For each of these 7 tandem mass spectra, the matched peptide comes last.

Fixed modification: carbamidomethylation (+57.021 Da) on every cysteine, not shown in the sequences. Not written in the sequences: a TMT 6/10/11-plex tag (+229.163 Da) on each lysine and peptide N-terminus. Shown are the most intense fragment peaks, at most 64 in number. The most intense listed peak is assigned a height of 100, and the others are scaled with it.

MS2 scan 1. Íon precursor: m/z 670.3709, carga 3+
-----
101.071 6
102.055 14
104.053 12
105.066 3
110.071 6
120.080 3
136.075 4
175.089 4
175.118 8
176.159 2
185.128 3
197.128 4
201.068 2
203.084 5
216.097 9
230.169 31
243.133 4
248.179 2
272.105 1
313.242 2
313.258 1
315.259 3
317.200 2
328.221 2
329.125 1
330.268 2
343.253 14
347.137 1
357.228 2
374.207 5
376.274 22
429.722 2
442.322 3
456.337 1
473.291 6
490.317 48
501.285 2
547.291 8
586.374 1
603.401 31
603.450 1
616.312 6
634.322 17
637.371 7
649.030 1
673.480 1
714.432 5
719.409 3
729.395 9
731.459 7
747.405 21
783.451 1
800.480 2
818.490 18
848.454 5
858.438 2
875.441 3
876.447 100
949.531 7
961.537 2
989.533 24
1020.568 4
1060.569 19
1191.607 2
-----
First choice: STESLEIAMSQLNK [0.99]
Source protein: Uncharacterized protein (NEMVEDRAFT_v1g160716, A7RMW0); Observed mass: 2008.091 Da
Peaks accounted for: imm(Q) = 101.071, imm(E) = 102.055, imm(M) = 104.053, int AM-CO = 175.089, int IA = 185.128, int AM = 203.084, int SQ = 216.097, tag ion = 230.169, int LE = 243.133, b1 = 317.200, int MSQ-H2O = 329.125, int MSQ = 347.137, y1 = 376.274, y2-NH3 = 473.291, y2 = 490.317, b3 = 547.291, y3-NH3 = 586.374, y3 = 603.401, b4-H2O = 616.312, b4 = 634.322, y4-NH3 = 714.432, a5 = 719.409, b5-H2O = 729.395, y4 = 731.459, b5 = 747.405, y5-H2O = 800.480, y5 = 818.490, a6 = 848.454, b6-H2O = 858.438, b6 = 876.447, y6 = 949.531, a7 = 961.537, b7 = 989.533, y7 = 1020.568, b8 = 1060.569, b9 = 1191.607

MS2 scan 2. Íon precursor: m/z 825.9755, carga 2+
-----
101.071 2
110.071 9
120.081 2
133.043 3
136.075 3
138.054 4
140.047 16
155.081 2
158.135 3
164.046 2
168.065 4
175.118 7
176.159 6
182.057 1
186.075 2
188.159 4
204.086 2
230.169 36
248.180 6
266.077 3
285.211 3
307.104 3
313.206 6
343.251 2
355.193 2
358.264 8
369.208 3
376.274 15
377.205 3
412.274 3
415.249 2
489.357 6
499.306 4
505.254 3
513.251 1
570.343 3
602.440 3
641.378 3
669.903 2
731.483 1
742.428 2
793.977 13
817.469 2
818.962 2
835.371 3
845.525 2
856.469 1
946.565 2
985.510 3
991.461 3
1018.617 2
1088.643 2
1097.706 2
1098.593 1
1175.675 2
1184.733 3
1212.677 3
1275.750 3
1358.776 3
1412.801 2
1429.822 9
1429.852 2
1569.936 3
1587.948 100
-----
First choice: M[Oxidation]VSAATNELLK [0.90]
Observed mass: 1649.936 Da
Peaks accounted for: tag ion = 230.169, y1-H2O = 358.264, y1 = 376.274, b1 = 377.205, b2-CH4SO = 412.274, y2 = 489.357, b3-CH4SO = 499.306, b4-CH4SO = 570.343, y3 = 602.440, b5-CH4SO = 641.378, y4 = 731.483, b6-CH4SO = 742.428, precursor-CH4SO^2+ = 793.977, precursor-NH3^2+ = 817.469, y5 = 845.525, b7-CH4SO = 856.469, y6 = 946.565, b8-CH4SO = 985.510, y8 = 1088.643, b9-CH4SO = 1098.593, y9 = 1175.675

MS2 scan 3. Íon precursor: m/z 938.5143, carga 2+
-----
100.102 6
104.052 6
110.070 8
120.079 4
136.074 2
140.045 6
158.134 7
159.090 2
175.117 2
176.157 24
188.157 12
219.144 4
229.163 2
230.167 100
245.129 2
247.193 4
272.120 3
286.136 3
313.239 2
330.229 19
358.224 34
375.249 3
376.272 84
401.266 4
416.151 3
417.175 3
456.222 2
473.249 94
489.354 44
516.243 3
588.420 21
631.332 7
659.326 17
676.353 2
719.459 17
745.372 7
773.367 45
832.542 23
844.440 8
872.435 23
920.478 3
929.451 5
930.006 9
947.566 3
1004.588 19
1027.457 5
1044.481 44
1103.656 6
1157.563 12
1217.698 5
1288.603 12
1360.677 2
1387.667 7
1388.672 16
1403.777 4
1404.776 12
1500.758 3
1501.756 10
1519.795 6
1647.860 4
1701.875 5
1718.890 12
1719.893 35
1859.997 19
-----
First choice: QDWNVGDIMVIK [0.99]
Source protein: Purine nucleoside phosphorylase (NEMVEDRAFT_v1g207799, A7S700); Observed mass: 1875.014 Da
Peaks accounted for: imm(M) = 104.052, imm(W) = 159.090, tag ion = 230.167, int IM = 245.129, int VGD = 272.120, int GDI = 286.136, a1 = 330.229, b1 = 358.224, y1 = 376.272, int DWN = 416.151, int GDIM = 417.175, b2-NH3 = 456.222, b2 = 473.249, y2 = 489.354, y3 = 588.420, a3 = 631.332, b3 = 659.326, y4 = 719.459, a4 = 745.372, b4 = 773.367, y5 = 832.542, a5 = 844.440, b5 = 872.435, b6 = 929.451, precursor-NH3^2+ = 930.006, y6 = 947.566, y7 = 1004.588, b7-NH3 = 1027.457, b7 = 1044.481, y8 = 1103.656, b8 = 1157.563, y9 = 1217.698, b9 = 1288.603, b10 = 1387.667, y10 = 1403.777, b11 = 1500.758

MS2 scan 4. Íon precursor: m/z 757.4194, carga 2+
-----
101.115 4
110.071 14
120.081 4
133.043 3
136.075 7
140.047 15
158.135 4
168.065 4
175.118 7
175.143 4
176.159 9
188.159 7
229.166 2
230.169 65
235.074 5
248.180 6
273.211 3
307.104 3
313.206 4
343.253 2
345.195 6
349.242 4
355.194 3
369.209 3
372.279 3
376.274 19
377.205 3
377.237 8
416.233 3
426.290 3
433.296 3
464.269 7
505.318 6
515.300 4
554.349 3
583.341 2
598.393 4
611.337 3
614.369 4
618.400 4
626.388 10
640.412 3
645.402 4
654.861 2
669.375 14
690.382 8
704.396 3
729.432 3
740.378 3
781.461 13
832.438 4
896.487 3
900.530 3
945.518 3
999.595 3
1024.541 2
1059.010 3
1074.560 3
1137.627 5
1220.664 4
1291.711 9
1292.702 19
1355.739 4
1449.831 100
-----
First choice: M[Oxidation]LQDYIEK [0.90]
Source protein: Dynein intermediate chain 3, ciliary (NEMVEDRAFT_v1g186877, A7S8B8); Observed mass: 1512.824 Da
Peaks accounted for: imm(Y) = 136.075, tag ion = 230.169, y1 = 376.274, b1 = 377.205, b2-CH4SO = 426.290, y2 = 505.318, b3-CH4SO = 554.349, y3 = 618.400, b4-CH4SO = 669.375, y4 = 781.461, b5-CH4SO = 832.438, y5 = 896.487, b6-CH4SO = 945.518, y6 = 1024.541, b7-CH4SO = 1074.560, y7 = 1137.627

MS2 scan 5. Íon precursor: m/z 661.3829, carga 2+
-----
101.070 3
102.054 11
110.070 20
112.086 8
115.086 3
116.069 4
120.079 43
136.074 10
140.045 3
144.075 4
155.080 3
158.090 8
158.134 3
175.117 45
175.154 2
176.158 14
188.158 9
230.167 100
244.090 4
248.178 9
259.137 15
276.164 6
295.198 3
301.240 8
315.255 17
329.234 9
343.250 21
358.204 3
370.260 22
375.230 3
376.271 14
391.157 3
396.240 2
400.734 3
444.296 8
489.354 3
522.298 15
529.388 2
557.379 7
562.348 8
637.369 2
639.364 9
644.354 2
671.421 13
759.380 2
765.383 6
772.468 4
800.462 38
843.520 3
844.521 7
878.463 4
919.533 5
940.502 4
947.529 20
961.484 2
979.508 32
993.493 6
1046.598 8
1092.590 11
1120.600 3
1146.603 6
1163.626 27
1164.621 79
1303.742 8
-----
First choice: ITLNEFVTR [0.99]
Source protein: Endothelin-converting enzyme 1 (NEMVEDRAFT_v1g208887, A7S9L3); Observed mass: 1320.751 Da
Peaks accounted for: imm(E) = 102.054, imm(R-NH3) = 112.086, imm(F) = 120.079, y1-NH3 = 158.090, y1 = 175.117, tag ion = 230.167, int NE = 244.090, y2-NH3 = 259.137, y2 = 276.164, a1 = 315.255, b1 = 343.250, y3-NH3 = 358.204, y3 = 375.230, int NEF = 391.157, b2 = 444.296, y4 = 522.298, a3 = 529.388, b3 = 557.379, b4 = 671.421, y6 = 765.383, a5 = 772.468, b5 = 800.462, y7 = 878.463, a6 = 919.533, b6 = 947.529, y8 = 979.508, b7 = 1046.598

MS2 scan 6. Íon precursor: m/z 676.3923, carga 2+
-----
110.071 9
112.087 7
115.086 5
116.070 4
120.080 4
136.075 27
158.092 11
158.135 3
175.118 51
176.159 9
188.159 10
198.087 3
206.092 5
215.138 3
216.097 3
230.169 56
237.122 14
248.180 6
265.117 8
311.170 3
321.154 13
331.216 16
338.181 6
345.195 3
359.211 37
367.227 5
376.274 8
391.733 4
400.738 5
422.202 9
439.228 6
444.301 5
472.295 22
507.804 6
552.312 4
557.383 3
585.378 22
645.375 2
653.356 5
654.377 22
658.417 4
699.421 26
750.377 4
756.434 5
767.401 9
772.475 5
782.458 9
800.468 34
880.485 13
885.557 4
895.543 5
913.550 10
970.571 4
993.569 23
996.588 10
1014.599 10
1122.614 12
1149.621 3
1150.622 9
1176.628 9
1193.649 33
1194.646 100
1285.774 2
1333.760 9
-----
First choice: ELLNTITYR [0.99]
Source protein: Transcription factor 25 (NEMVEDRAFT_v1g89434, A7RQ07); Observed mass: 1350.770 Da
Peaks accounted for: imm(R-NH3) = 112.087, imm(Y) = 136.075, y1-NH3 = 158.092, y1 = 175.118, int NT-H2O = 198.087, int TI = 215.138, int NT = 216.097, tag ion = 230.169, int TY-CO = 237.122, int TY = 265.117, y2-NH3 = 321.154, a1 = 331.216, y2 = 338.181, b1 = 359.211, y3-NH3 = 422.202, y3 = 439.228, a2 = 444.301, b2 = 472.295, y4 = 552.312, a3 = 557.383, b3 = 585.378, y5 = 653.356, b4 = 699.421, y6-NH3 = 750.377, y6 = 767.401, a5 = 772.475, b5-H2O = 782.458, b5 = 800.468, y7 = 880.485, a6 = 885.557, b6-H2O = 895.543, b6 = 913.550, y8 = 993.569, b7-H2O = 996.588, b7 = 1014.599

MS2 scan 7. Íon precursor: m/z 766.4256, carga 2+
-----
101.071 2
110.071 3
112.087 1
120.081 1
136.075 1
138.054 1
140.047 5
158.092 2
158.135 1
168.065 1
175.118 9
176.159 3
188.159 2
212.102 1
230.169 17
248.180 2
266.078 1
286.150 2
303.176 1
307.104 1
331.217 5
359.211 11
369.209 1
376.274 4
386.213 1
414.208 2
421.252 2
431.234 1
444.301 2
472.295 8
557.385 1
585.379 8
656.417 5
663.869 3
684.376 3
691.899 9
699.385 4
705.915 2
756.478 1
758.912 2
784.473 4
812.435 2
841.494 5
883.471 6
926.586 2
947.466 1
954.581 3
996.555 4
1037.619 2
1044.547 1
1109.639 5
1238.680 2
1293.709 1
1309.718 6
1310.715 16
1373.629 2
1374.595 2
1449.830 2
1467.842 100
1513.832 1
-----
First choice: ELLAQGLM[Oxidation]QQR [0.99]
Source protein: PCI domain-containing protein (NEMVEDRAFT_v1g20376, A7S347); Observed mass: 1530.837 Da
Peaks accounted for: imm(Q) = 101.071, imm(R-NH3) = 112.087, y1-NH3 = 158.092, y1 = 175.118, tag ion = 230.169, y2-NH3 = 286.150, y2 = 303.176, a1 = 331.217, b1 = 359.211, y3-NH3 = 414.208, y3 = 431.234, a2 = 444.301, b2 = 472.295, a3 = 557.385, b3 = 585.379, b4 = 656.417, y6-CH4SO = 684.376, a5 = 756.478, b5 = 784.473, y7-CH4SO = 812.435, b6 = 841.494, y8-CH4SO = 883.471, a7 = 926.586, y8 = 947.466, b7 = 954.581, y9-CH4SO = 996.555, b8-CH4SO = 1037.619, y10-CH4SO = 1109.639

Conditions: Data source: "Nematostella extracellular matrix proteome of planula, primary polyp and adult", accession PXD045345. The sample originates from Nematostella vectensis. Mesoglea decellularized with N-lauryl-sarcosinate and water washes; proteins solubilized in 1 M DTT at 90 °C, TCA precipitated, SP3 trypsin digestion, TMT10plex labelling pooled as TMT9plex, offline high pH RP fractionation, LC-MS/MS on Q Exactive. Enzyme: trypsin. The experiment used Q Exactive as its mass spectrometer.